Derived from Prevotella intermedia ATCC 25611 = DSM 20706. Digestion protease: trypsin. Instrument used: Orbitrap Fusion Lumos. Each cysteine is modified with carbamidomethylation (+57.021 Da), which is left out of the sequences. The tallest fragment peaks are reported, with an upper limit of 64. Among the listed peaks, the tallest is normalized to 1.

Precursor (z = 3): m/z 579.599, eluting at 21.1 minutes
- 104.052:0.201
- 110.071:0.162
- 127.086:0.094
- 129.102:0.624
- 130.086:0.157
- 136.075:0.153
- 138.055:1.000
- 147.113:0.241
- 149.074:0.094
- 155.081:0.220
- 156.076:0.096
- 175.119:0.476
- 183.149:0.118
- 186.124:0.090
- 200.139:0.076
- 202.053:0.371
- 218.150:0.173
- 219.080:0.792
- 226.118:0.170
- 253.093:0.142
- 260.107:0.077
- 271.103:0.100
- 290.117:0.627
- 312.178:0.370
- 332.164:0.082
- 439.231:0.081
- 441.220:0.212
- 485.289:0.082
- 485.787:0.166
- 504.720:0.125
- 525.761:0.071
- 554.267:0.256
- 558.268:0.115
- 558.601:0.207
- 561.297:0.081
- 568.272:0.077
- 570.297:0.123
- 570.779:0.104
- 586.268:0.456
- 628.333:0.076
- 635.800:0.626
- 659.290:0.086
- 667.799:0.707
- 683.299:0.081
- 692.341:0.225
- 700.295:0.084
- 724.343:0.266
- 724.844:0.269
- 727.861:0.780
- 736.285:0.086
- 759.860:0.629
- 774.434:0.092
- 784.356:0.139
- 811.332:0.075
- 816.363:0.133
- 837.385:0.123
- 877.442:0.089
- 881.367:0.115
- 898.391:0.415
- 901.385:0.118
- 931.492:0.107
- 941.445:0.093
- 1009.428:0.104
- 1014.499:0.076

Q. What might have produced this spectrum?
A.
* AM[Oxidation]ALYGGRPTM[Oxidation]DEHR (firm)

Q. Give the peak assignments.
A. 175.119 y1, 312.178 y2, 441.220 y3, 901.385 y7, 586.268 y10++, 667.799 y11++, 724.343 y12++, 759.860 y13++, 219.080 b2, 290.117 b3, 837.385 y7-CH4SO, 554.267 y10-CH4SO++, 635.800 y11-CH4SO++, 659.290 y11-NH3++, 692.341 y12-CH4SO++, 727.861 y13-CH4SO++, 155.081 b2-CH4SO, 226.118 b3-CH4SO, 558.268 precursor-CH4SO+++, 332.164 int(M[Oxidation]AL), 104.052 imm(M), 110.071 imm(H), 136.075 imm(Y), 558.601 precursor-CH4SO+++ M+1, 724.844 y12++ M+1

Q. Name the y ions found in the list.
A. y1, y2, y3, y7, y10, y11, y12 and y13.

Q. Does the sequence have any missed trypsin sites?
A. Missed sites: 0.